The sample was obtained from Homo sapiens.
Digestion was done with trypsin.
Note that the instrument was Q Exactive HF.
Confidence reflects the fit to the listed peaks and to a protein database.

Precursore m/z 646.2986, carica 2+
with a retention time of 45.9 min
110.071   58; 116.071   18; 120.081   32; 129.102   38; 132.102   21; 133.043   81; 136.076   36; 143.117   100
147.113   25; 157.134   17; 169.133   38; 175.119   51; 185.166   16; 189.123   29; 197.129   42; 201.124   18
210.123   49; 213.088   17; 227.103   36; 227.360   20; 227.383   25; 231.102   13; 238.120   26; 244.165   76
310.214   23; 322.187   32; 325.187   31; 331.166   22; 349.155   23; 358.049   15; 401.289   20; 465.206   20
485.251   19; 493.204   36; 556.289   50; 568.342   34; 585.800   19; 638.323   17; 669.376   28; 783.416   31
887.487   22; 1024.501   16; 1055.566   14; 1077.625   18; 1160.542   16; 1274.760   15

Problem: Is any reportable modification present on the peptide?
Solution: Yes. The peptide carries the following: carbamidomethylation on C8 and carbamidomethylation on C9.

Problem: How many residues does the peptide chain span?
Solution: The peptide is 11 residues long.

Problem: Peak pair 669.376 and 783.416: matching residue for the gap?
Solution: The step is 114.040; asparagine (N) has residue mass 114.043 and matches it.

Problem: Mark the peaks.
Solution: y1 +L (132.102), y2 +G (189.123), y3 +C(+57.02) (349.155), b3 +AIH (322.187), b4 +Y (485.251), b5 +A (556.289), b6 +L (669.376), b7 +N (783.416), a2 (157.134), imm(H) (110.071), imm(C(cam)) (133.043), imm(Y) (136.076)

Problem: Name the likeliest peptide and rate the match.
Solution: AIHYALNC(+57.02)C(+57.02)GL
Posterior probability: 0.99

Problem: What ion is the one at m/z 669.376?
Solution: m/z 669.376 = b6; the first 6 residues (AIHYAL), charge 1+.

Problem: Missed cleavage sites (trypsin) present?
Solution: Missed cleavages: none.

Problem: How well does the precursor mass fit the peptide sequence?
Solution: Using the theoretical m/z of 646.2997, one obtains an error of -1.8 ppm.

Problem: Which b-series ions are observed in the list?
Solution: b3, b4, b5, b6 and b7.